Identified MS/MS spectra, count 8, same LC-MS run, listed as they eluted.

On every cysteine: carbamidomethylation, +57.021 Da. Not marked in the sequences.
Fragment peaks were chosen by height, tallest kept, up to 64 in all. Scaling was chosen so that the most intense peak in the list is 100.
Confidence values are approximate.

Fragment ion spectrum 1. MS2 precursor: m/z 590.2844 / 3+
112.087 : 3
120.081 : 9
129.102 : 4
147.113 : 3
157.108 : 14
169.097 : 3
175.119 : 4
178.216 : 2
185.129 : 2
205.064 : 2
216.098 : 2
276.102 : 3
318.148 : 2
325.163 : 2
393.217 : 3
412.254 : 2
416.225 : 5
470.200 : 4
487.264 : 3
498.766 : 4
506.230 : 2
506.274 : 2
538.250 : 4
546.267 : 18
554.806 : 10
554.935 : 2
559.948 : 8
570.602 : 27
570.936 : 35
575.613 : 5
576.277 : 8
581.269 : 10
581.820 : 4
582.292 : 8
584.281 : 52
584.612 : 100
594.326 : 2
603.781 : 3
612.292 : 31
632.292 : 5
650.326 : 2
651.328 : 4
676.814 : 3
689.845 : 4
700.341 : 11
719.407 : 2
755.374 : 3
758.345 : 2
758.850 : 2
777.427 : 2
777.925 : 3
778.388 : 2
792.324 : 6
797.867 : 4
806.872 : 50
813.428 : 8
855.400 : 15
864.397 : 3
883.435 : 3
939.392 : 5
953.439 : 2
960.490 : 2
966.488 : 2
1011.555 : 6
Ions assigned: 112.087 (immonium R-NH3), 120.081 (immonium F), 157.108 (y1-H2O), 175.119 (y1), 325.163 (y5++), 470.200 (y7-NH3++), 538.250 (y13+++), 546.267 (b4), 584.281 (precursor-H2O+++), 584.612 (precursor-NH3+++), 603.781 (y10-NH3++), 612.292 (y10++), 632.292 (y5-NH3), 676.814 (y11++), 700.341 (b6), 758.345 (y12++), 758.850 (y12++ isotope), 792.324 (y6-NH3), 797.867 (b13++), 806.872 (y13++), 813.428 (b7), 939.392 (y7-NH3), 960.490 (b8)
Hits: {"RPYEPGIFCTRCGR": "99%"}

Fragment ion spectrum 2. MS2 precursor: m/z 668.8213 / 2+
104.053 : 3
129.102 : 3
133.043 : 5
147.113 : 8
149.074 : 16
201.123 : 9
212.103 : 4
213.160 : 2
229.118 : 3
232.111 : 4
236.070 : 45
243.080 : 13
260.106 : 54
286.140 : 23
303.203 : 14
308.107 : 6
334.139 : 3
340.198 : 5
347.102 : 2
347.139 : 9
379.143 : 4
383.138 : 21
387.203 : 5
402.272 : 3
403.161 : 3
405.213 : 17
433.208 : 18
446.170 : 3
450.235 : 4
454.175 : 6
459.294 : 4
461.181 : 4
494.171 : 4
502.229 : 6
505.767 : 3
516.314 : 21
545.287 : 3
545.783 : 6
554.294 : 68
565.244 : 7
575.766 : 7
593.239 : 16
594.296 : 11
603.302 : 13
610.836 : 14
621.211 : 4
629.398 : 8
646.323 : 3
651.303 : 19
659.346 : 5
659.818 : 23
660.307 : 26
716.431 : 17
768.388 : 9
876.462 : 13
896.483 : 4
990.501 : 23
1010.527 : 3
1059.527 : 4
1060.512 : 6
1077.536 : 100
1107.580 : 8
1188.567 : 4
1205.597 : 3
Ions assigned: 104.053 (immonium M), 129.102 (y1-H2O), 133.043 (immonium C(cam)), 147.113 (y1), 201.123 (int(SL)), 232.111 (a2), 243.080 (b2-NH3), 260.106 (b2), 303.203 (y3), 347.139 (b3), 402.272 (y4), 459.294 (y5), 461.181 (b4), 516.314 (y6), 594.296 (y12-H2O++), 603.302 (y12++), 621.211 (b5), 629.398 (y7), 659.818 (precursor-H2O++), 660.307 (precursor-NH3++), 716.431 (y8), 876.462 (y9), 990.501 (y10), 1059.527 (y11-H2O), 1060.512 (y11-NH3), 1077.536 (y11), 1188.567 (y12-NH3), 1205.597 (y12)
Hits: {"MQSNCSLGGVGVK": "99%"}

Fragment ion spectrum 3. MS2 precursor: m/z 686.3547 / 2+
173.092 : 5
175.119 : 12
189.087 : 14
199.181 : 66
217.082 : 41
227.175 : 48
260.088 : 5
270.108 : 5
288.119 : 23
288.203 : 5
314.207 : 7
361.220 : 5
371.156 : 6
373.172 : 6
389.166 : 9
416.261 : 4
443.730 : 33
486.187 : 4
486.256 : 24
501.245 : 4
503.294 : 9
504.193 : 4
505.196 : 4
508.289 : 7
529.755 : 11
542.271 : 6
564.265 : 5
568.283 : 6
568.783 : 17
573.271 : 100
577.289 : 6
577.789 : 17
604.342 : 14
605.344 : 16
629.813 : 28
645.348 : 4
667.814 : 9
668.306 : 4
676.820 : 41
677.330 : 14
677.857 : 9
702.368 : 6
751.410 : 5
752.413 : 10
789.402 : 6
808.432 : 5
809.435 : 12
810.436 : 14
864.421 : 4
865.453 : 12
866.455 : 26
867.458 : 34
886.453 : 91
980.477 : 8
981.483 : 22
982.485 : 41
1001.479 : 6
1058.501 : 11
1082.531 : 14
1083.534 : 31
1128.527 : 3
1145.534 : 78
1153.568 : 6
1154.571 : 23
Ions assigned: 175.119 (y1), 199.181 (a2), 227.175 (b2), 260.088 (int(SGD)), 270.108 (int(GDP)), 314.207 (b3), 361.220 (y3), 373.172 (int(ISGD)), 443.730 (y8++), 486.256 (b5), 501.245 (y9++), 508.289 (y4), 529.755 (y10++), 564.265 (y11-H2O++), 573.271 (y11++), 629.813 (y12++), 645.348 (y5), 702.368 (y6), 789.402 (y7), 864.421 (b9), 886.453 (y8), 1001.479 (y9), 1058.501 (y10), 1145.534 (y11)
Hits: {"IISGDPSGHFSVR": "99%"}
Another precursor seems to contribute: SEATDGGFTSQIR, charge 2, m/z 684.82; its peaks: 217.082 (b2), 288.119 (b3), 288.203 (y2), 389.166 (b4), 416.261 (y3), 503.294 (y4), 504.193 (b5), 604.342 (y5), 751.410 (y6), 808.432 (y7), 865.453 (y8), 980.477 (y9)

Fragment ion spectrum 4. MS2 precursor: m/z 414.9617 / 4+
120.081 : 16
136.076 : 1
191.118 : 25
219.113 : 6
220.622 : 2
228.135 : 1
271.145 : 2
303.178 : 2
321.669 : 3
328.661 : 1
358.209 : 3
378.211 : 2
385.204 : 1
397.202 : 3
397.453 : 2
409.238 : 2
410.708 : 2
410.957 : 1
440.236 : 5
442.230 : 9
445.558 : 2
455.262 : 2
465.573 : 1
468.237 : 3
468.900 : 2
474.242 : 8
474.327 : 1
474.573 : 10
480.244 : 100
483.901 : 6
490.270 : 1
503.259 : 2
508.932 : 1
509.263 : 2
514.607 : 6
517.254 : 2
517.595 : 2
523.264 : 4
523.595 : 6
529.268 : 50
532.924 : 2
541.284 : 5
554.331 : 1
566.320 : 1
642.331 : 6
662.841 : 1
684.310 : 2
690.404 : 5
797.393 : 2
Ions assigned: 120.081 (immonium F), 136.076 (immonium Y), 191.118 (a2), 219.113 (b2), 220.622 (y3++), 271.145 (y4++), 303.178 (y2), 321.669 (y5++), 378.211 (y6++), 397.202 (y12++++), 397.453 (y12++++ isotope), 410.708 (precursor-NH3++++), 410.957 (precursor-NH3++++ isotope), 440.236 (y3), 442.230 (y10+++), 480.244 (y11+++), 503.259 (y8++), 529.268 (y12+++), 541.284 (y4), 642.331 (y5), 662.841 (y10++)
Hits: {"AFNYRSYLTTHQR": "99%"}

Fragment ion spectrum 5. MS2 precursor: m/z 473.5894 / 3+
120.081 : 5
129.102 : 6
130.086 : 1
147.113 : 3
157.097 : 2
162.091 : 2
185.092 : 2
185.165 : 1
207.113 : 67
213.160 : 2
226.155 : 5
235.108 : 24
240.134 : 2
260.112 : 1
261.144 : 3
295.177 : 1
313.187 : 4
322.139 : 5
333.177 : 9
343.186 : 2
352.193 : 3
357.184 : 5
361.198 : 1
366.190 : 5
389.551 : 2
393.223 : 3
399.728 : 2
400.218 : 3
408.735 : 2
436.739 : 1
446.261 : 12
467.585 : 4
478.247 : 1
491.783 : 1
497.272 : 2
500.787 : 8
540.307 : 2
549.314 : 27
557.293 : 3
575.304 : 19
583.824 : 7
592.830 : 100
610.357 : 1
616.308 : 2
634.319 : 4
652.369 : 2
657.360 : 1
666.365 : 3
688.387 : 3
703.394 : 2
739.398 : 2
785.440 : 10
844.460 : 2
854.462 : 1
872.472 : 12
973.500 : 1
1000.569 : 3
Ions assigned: 120.081 (immonium F), 129.102 (y1-H2O), 130.086 (y1-NH3), 147.113 (y1), 157.097 (int(SP-CO)), 185.092 (int(SP)), 207.113 (a2), 226.155 (int(PK)), 235.108 (b2), 295.177 (int(SPK-H2O)), 313.187 (int(SPK)), 322.139 (b3), 333.177 (y3), 357.184 (b7-H2O++), 366.190 (b7++), 393.223 (y7++), 400.218 (int(SPKS)), 436.739 (y8++), 446.261 (y4), 467.585 (precursor-H2O+++), 478.247 (b9-H2O++), 491.783 (y9-H2O++), 500.787 (y9++), 540.307 (y10-H2O++), 549.314 (y10++), 557.293 (y5-H2O), 575.304 (y5), 583.824 (y11-H2O++), 592.830 (y11++), 616.308 (b6-H2O), 634.319 (b6), 652.369 (int(PKSPLE)), 657.360 (y12-H2O++), 666.365 (y12++), 688.387 (y6), 785.440 (y7), 844.460 (b8), 854.462 (y8-H2O), 872.472 (y8), 973.500 (b9), 1000.569 (y9)
Hits: {"SFSPKSPLELGEK": "99%"}

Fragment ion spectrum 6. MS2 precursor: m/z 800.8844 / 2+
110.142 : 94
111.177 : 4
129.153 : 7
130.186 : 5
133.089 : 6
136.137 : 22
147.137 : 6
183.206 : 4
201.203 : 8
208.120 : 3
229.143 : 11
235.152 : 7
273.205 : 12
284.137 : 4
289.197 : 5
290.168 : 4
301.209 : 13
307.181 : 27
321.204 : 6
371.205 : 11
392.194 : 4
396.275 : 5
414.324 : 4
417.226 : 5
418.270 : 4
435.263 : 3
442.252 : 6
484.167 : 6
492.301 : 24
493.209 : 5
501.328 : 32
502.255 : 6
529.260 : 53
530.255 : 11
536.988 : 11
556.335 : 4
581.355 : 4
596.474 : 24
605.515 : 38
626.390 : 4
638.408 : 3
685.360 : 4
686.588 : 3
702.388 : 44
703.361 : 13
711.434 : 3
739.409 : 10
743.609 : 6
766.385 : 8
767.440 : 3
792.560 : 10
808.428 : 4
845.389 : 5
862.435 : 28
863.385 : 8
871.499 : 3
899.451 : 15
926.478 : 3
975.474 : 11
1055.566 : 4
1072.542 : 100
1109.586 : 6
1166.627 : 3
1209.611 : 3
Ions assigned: 975.474 (y8), 1072.542 (y9), 1209.611 (y10)
Hits: {"DLYHPICPLGQCK": "90%"}

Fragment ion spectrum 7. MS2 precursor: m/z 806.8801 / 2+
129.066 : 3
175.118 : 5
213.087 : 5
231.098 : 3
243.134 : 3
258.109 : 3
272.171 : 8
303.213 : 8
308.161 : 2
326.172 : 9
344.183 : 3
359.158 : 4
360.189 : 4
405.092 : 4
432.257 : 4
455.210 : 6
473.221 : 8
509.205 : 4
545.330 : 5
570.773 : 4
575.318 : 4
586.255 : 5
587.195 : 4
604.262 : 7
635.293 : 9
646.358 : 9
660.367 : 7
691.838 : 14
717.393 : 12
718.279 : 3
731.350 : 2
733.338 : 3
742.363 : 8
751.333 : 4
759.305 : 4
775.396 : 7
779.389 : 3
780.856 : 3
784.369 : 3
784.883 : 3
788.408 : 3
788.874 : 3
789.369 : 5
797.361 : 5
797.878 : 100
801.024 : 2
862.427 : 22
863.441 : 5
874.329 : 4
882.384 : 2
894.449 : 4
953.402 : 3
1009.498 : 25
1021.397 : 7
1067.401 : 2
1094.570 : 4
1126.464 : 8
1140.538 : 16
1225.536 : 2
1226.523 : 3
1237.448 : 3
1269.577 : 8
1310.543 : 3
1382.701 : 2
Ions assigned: 175.118 (y1), 213.087 (b2-H2O), 231.098 (b2), 243.134 (int(LE)), 303.213 (y2), 326.172 (b3-H2O), 344.183 (b3), 432.257 (y3), 455.210 (b4-H2O), 473.221 (b4), 570.773 (y9++), 586.255 (b5-H2O), 604.262 (b5), 635.293 (y10++), 660.367 (y5), 691.838 (y11++), 742.363 (y12++), 751.333 (b6), 775.396 (y6), 797.878 (precursor-H2O++), 862.427 (y7), 953.402 (b8), 1009.498 (y8), 1140.538 (y9), 1269.577 (y10), 1310.543 (b11)
Hits: {"ETLEMFSDDIEKR": "99%"}

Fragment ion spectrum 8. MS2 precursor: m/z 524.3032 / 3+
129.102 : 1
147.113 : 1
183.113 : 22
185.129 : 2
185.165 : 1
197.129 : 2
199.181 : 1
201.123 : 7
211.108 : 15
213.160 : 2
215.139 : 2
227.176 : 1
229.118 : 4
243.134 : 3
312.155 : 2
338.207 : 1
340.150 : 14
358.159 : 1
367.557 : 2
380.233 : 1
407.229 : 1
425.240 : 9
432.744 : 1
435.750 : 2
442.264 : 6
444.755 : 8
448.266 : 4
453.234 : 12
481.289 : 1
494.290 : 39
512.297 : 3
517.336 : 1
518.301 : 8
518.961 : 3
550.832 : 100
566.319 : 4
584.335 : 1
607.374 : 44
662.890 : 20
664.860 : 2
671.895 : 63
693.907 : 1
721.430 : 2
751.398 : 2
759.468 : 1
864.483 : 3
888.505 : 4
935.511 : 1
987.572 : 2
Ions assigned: 129.102 (y1-H2O), 147.113 (y1), 185.165 (int(IV-CO)), 199.181 (int(II-CO)), 201.123 (a2), 211.108 (b2-H2O), 213.160 (int(IV)), 215.139 (int(EI-CO)), 227.176 (int(II)), 229.118 (b2), 243.134 (int(EI)), 340.150 (b3-H2O), 358.159 (b3), 380.233 (y6++), 435.750 (y7-H2O++), 444.755 (y7++), 448.266 (y11+++), 453.234 (b4-H2O), 481.289 (y12+++), 494.290 (y8++), 517.336 (y4), 518.301 (precursor-H2O+++), 550.832 (y9++), 566.319 (b5-H2O), 584.335 (b5), 607.374 (y10++), 662.890 (y11-H2O++), 671.895 (y11++), 721.430 (y12++), 759.468 (y6), 888.505 (y7), 987.572 (y8)
Hits: {"EVEIIVEELELKK": "99%"}

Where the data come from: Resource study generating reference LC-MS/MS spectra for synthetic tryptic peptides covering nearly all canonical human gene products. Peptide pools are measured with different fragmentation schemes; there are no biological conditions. The sample: run type: standard. MS/MS fragmentation: HCD. The sample consists of synthetic peptides.